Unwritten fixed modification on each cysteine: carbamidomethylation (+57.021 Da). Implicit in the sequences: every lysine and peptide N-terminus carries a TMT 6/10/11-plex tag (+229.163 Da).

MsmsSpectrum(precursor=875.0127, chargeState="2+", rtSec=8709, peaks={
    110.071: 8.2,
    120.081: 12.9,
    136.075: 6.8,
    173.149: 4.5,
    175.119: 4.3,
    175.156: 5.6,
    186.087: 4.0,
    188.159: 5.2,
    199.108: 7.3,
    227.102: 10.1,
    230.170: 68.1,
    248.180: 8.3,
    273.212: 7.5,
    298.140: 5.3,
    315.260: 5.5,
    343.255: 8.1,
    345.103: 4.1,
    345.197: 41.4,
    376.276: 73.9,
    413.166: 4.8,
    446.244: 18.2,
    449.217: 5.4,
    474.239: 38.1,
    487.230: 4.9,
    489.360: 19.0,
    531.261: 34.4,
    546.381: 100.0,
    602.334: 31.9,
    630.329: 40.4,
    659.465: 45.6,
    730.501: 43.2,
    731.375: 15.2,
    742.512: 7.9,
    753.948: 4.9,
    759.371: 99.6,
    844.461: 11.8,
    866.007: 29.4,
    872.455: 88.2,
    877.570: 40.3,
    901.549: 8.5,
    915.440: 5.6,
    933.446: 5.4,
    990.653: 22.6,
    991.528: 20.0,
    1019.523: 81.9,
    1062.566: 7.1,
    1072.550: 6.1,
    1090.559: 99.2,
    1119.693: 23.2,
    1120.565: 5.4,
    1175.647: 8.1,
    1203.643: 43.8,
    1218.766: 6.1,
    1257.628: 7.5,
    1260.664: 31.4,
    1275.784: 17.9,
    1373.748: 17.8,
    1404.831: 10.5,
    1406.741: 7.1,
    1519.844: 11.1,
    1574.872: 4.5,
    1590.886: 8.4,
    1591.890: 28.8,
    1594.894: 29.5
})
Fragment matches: y1 +K = 376.28, y2 +I = 489.36, y3 +G = 546.38, y4 +I = 659.47, y5 +A = 730.50, y6 +F = 877.57, y7 +L = 990.65, y8 +E = 1119.69, y9 +V = 1218.77, y10 +G = 1275.78, y11 +E = 1404.83, b1 +D = 345.20, b2 +E = 474.24, b3 +G = 531.26, b4 +V = 630.33, b5 +E = 759.37, b6 +L = 872.46, b7 +F = 1019.52, b8 +A = 1090.56, b9 +I = 1203.64, b10 +G = 1260.66, b11 +I = 1373.75, b8-H2O = 1072.55, a2 = 446.24, a4 = 602.33, a5 = 731.38, a6 = 844.46, a7 = 991.53, a8 = 1062.57, a9 = 1175.65, prec-H2O²⁺ = 866.01, imm F = 120.08, cleaved tag = 230.17
Peptide: DEGVELFAIGIK
Chance of being right: 0.99
Calculated mass: 1748.0126 Da
Intensity explained: 84%
Source protein: Collagen type XII alpha 1 chain (COL12A1, A0ABI7XGY5)
Residues: 1325-1336
Neutral mass: 1748.011 Da
Residues the ladder does not order: none

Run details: The analysed material came from Felis catus. The sample: material: kidney medulla. The proteins underwent trypsin digestion. Instrument used: Orbitrap Fusion Lumos.